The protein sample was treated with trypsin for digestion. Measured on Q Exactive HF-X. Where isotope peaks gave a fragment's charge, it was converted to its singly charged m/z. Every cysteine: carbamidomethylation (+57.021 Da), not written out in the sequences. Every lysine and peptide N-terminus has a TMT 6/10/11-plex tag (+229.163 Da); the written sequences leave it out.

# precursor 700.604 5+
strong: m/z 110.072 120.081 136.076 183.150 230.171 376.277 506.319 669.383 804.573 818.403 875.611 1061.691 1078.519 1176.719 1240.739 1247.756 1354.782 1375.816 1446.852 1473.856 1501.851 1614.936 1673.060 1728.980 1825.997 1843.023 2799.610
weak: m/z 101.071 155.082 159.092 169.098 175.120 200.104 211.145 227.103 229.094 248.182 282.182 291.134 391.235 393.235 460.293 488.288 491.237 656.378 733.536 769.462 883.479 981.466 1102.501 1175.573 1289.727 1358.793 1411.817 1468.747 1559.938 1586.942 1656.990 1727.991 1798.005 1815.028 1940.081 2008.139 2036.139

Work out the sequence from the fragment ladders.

Neutral precursor mass: 3497.984 Da, from m/z 700.604 at charge 5+.

We read the y series from the C-terminus, starting from water plus a proton (19.018):
y1 376.277: +357.259 = K(+229.16)
y2 733.536: +357.259 = K(+229.16)
y3 804.573: +71.037 = A
y4 875.611: +71.038 = A
y5 1061.691: +186.080 = W
y6 1176.719: +115.028 = D
y7 1247.756: +71.037 = A
y8 1375.816: +128.060 = Q
y9 1446.852: +71.036 = A
y10 1559.938: +113.086 = L/I
y11 1656.990: +97.052 = P
Whole peptide (MH+) minus the last y ion: 1842.00 = unidentified residues

The b-ion series, read from the N-terminus, with a start of 1.007 (one proton):
b1 393.235: +392.228 = Y with the terminal +229.16
b2 506.319: +113.084 = L/I
b3 669.383: +163.064 = Y
b5 883.479: +214.096 = a gap that may be D + V (this step gives no order)
b6 1240.739: +357.260 = K(+229.16)
b7 1354.782: +114.043 = N
b8 1501.851: +147.069 = F
b9 1614.936: +113.085 = L/I
b10 1728.980: +114.044 = N
b11 1843.023: +114.043 = N
b12 1940.081: +97.058 = P

What the steps support is YLY<gap 214.096>KNFLNNPLAQADWAAKK; they leave the rest open. Read L as L or I.

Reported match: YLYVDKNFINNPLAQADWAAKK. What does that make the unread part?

214.096: VD, 214.095 by calculation
Peptide mass: 3497.985 Da (calculated).

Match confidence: almost certain
Labelled peaks: y1 = 376.277; y2 = 733.536; y3 = 804.573; y4 = 875.611; y5 = 1061.691; y6 = 1176.719; y7 = 1247.756; y8 = 1375.816; y9 = 1446.852; y10 = 1559.938; y11 = 1656.990; b1 = 393.235; b2 = 506.319; b3 = 669.383; b5 = 883.479; b6 = 1240.739; b7 = 1354.782; b8 = 1501.851; b9 = 1614.936; b10 = 1728.980; b11 = 1843.023; b12 = 1940.081; y8-NH3 = 1358.793; b11-NH3 = 1825.997; b13-NH3 = 2036.139; a8 = 1473.856; a9 = 1586.942; a11 = 1815.028; int PL-CO = 183.150; int AQ = 200.104; int PL = 211.145; int NN = 229.094; int PLA = 282.182; Imm-Q = 101.071; Imm-F = 120.081; Imm-Y = 136.076; Imm-W = 159.092; intact tag = 230.171